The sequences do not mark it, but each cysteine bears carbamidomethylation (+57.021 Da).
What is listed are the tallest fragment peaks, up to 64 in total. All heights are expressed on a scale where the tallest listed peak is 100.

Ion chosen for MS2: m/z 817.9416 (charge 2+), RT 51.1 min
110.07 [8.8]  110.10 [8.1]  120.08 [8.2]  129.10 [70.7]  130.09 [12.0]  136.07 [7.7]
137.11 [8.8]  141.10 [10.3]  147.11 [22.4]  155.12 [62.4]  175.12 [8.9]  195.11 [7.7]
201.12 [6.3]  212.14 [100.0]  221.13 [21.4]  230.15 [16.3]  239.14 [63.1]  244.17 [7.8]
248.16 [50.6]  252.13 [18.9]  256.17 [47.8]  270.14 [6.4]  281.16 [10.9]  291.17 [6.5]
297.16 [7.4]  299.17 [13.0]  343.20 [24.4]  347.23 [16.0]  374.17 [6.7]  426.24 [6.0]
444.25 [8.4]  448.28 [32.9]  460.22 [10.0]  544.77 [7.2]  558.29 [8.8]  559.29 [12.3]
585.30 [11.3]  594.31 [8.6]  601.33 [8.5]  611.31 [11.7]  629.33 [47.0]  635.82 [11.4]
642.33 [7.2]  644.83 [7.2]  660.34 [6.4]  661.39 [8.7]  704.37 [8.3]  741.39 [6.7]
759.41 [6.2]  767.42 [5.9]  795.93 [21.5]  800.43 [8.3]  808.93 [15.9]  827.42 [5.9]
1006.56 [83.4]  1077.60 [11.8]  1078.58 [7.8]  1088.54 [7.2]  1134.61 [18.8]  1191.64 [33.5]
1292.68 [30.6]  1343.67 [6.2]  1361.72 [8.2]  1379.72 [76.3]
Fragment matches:
| m/z | ion |
|---|---|
| 147.11 | y1 |
| 248.16 | y2 |
| 347.23 | y3 |
| 448.28 | y4 |
| 661.39 | y6 |
| 1006.56 | y9 |
| 1077.60 | y10 |
| 1134.61 | y11 |
| 1191.64 | y12 |
| 1292.68 | y13 |
| 1379.72 | y14 |
| 256.17 | b2 |
| 343.20 | b3 |
| 444.25 | b4 |
| 558.29 | b6 |
| 629.33 | b7 |
| 827.42 | b9 |
| 1088.54 | b11 |
| 544.77 | b11++ |
| 594.31 | b12++ |
| 644.83 | b13++ |
| 129.10 | y1-H2O |
| 130.09 | y1-NH3 |
| 230.15 | y2-H2O |
| 1361.72 | y14-H2O |
| 239.14 | b2-NH3 |
| 426.24 | b4-H2O |
| 611.31 | b7-H2O |
| 585.30 | b12-H2O++ |
| 635.82 | b13-H2O++ |
| 601.33 | a7 |
| 808.93 | parent-H2O++ |
| 201.12 | internal VT |
| 252.13 | internal APT-H2O |
| 270.14 | internal APT |
| 460.22 | internal PTFN |
| 559.29 | internal PTFNV |
| 660.34 | internal PTFNVT |
| 120.08 | Imm-F |
Assignment: (+26.02)-TKSTGGAPTFNVTVTK
Confidence: 70%
Next best: n/a

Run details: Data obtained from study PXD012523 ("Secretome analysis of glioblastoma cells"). Biological source: Homo sapiens. Recorded for this sample: strain: LN308 glioblastoma cell line; material: conditioned medium (secretome); medium: serum-free DMEM; extract: ethanol-precipitated proteins, tryptic digest. The peptides come from proteins digested with trypsin. Instrument: Q Exactive (fragmentation by HCD).